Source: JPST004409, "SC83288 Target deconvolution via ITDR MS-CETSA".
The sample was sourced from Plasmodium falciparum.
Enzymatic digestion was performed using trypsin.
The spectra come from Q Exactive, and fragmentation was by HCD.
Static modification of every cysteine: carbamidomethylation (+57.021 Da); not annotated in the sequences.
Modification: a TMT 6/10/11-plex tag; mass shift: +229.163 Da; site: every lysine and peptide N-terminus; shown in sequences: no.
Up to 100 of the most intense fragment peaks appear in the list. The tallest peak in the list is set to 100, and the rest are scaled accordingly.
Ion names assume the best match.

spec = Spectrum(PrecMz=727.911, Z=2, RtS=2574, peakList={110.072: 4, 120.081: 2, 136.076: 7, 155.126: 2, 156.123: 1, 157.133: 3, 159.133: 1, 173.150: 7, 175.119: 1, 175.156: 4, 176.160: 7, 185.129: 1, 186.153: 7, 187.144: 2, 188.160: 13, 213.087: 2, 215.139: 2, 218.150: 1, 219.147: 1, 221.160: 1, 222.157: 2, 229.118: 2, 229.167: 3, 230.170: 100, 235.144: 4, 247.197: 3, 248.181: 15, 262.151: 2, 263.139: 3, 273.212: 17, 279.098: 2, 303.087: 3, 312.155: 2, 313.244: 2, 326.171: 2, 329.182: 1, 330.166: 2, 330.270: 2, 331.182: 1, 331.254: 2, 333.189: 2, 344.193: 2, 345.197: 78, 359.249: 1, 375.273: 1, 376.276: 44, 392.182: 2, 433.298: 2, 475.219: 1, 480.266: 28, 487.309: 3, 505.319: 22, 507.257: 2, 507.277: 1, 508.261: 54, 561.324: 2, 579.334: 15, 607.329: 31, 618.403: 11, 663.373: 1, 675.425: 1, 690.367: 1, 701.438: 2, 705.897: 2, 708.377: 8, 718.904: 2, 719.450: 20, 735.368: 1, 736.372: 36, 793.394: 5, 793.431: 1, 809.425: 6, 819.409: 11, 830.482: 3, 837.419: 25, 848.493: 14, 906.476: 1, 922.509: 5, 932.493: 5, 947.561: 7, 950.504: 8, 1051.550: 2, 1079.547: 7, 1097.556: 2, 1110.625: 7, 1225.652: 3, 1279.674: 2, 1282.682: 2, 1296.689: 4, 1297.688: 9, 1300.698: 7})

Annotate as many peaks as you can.
ion	m/z
y1	376.276
y2	505.319
y3	618.403
y4	719.450
y5	848.493
y6	947.561
y7	1110.625
b1	345.197
b2	508.261
b3	607.329
b4	736.372
b5	837.419
b6	950.504
b7	1079.547
y1-17	359.249
y2-18	487.309
y4-18	701.438
y5-18	830.482
b5-18	819.409
b6-18	932.493
a2	480.266
a3	579.334
a4	708.377
a5	809.425
a6	922.509
a7	1051.550
parent-18^2+	718.904
TL-28 internal	187.144
TL internal	215.139
VE internal	229.118
YV-28 internal	235.144
YV internal	263.139
VET-18 internal	312.155
VET internal	330.166
YVE internal	392.182
immonium Y	136.076
intact tag	230.170

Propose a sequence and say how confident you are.
DYVETLEK
Certainty: 99%

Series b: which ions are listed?
b1, b2, b3, b4, b5, b6 and b7.

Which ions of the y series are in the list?
y1, y2, y3, y4, y5, y6 and y7.

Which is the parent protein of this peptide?
Rhoptry neck protein 4 (PF3D7_1116000, Q8IIK5), residues 981 to 988.